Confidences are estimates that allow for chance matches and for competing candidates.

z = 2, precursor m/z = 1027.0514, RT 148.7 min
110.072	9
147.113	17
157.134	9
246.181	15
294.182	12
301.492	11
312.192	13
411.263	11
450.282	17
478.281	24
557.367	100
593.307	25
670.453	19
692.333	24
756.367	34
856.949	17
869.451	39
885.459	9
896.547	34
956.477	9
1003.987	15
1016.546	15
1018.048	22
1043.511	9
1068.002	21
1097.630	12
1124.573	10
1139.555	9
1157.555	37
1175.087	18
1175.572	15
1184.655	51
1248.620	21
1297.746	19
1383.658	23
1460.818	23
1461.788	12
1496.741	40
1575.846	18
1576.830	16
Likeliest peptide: LGLGHDYISSNPELPTLVK
Match confidence: 99%
Modified residues: none
Molecular formula: C93H149N23O29
Calculated monoisotopic mass: 2052.0892 Da
Mass error: -0.4 ppm
Explained intensity: 81%
Bonds covered: 13 of 18
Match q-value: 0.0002
From protein: Abhydrolase domain containing 12B (ABHD12B, A0A8V0ZB68)
Residues the ladder does not order: L1-L3, P12-E13, P15-L17
Interpreted peaks:
- 110.072: imm. H
- 147.113: y1
- 246.181: y2
- 294.182: int(LPT-H2O)
- 312.192: int(LPT)
- 411.263: int(PTLV)
- 450.282: a5
- 478.281: b5
- 557.367: y5
- 593.307: b6
- 670.453: y6
- 692.333: b13^2
- 756.367: b7
- 856.949: y15^2
- 869.451: b8
- 885.459: y16^2
- 896.547: y8
- 956.477: b9
- 1018.048: prec-H2O^2
- 1043.511: b10
- 1097.630: y10
- 1139.555: b11-H2O
- 1157.555: b11
- 1184.655: y11
- 1297.746: y12
- 1383.658: b13
- 1460.818: y13
- 1496.741: b14
- 1575.846: y14

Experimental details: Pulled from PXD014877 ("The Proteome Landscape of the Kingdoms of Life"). Recorded for this sample: organism: Gallus gallus; fraction: high-pH fraction 7. For digestion, trypsin was used. Acquisition: HCD on Q Exactive.